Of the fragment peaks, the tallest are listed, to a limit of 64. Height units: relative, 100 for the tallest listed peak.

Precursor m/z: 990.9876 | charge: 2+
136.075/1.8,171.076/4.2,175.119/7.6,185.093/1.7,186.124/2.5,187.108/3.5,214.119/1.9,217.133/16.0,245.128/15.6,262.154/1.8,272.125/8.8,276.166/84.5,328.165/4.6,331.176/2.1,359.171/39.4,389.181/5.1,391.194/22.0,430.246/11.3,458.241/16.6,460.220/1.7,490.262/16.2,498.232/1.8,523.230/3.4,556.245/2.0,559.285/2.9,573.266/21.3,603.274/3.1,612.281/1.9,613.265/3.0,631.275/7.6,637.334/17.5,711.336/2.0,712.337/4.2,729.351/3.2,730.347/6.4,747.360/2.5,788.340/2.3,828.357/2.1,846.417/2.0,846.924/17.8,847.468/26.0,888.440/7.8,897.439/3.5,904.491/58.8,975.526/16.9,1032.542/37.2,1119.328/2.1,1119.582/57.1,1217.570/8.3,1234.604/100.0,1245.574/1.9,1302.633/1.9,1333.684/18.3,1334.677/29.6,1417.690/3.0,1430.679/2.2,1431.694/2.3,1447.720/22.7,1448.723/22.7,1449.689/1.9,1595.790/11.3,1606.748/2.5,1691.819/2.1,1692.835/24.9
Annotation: 175.119: y1 +R, 276.166: y2 +T, 391.194: y3 +D, 490.262: y4 +V, 637.334: y5 +F, 847.468: y7 +PL, 904.491: y8 +G, 975.526: y9 +A, 1032.542: y10 +G, 1119.582: y11 +S, 1234.604: y12 +D, 1333.684: y13 +V, 1447.720: y14 +N, 1691.819: y16 +PF, 846.417: y16(2+), 747.360: b7, 1217.570: y12-NH3, 1430.679: y14-NH3, 888.440: y17-NH3(2+), 171.076: b2-H2O, 272.125: b3-H2O, 631.275: b6-NH3, 729.351: b7-H2O, 730.347: b7-NH3, 186.124: int. NV-CO, 214.119: int. NV, 217.133: int. PF-CO, 245.128: int. PF, 359.171: int. PFN, 458.241: int. PFNV, 460.220: int. TPFN, 573.266: int. PFNVD, 1334.677: y13 iso1, 1431.694: y14-NH3 iso1, 1448.723: y14 iso1
First choice: STTPFNVDSGAGPLFVDTR (confident, 99%)
Calculated monoisotopic mass: 1979.9589 Da
Protein: Uncharacterized protein (SMACR_04066, A0A8S8ZYB1)
Species: Sordaria macrospora
Order taken from the database: S1-T3, P4-F5, P13-L14

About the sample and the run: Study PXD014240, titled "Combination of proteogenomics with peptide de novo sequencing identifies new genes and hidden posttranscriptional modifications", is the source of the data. Organism(s): Sordaria macrospora. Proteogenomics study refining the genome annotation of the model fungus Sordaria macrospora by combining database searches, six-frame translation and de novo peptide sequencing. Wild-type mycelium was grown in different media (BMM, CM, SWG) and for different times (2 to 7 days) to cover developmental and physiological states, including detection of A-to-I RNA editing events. Sample conditions: strain: R19027 (wild type); genotype: wild type; genome: PRJNA391581; material: mycelium; time: 7 days; medium: BMM liquid medium; method: trypsin digestion, pH 8. The peptides come from proteins digested with trypsin.